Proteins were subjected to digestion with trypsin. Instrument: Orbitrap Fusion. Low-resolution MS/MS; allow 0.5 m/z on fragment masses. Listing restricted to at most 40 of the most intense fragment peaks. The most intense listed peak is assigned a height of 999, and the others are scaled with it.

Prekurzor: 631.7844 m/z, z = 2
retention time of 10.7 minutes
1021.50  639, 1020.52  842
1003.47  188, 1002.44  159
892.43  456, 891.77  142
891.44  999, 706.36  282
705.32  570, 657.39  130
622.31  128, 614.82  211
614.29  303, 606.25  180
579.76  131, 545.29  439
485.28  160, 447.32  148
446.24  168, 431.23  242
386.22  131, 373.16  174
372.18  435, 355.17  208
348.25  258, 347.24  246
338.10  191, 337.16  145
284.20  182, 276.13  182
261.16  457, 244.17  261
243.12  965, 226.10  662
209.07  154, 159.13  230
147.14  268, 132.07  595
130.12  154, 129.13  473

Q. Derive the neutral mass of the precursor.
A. A neutral mass of 1261.554 Da follows from (m/z − 1.00728) × 2.

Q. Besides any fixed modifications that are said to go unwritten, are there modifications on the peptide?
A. Yes, the peptide has carbamidomethylation on C5.

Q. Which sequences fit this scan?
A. {"NQEWC[Carbamidomethyl]NGINK": "99%"}

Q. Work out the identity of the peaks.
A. 147.14 y1; 261.16 y2; 431.23 y4; 545.29 y5; 705.32 y6; 891.44 y7; 446.24 y7(2+); 1020.52 y8; 243.12 b2; 372.18 b3; 1002.44 b8; 129.13 y1-H2O; 1003.47 y8-NH3; 226.10 b2-NH3; 355.17 b3-NH3; 159.13 imm W; 706.36 y6 M+1; 1021.50 y8 M+1

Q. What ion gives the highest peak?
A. mz=891.44; ion=y7; description=the last 7 residues (WCNGINK), charge 1+

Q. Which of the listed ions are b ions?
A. b2, b3 and b8.

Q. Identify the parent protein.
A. dTDP-glucose 4,6-dehydratase (Nmar_0125, A9A1Q4), residues 310 to 319.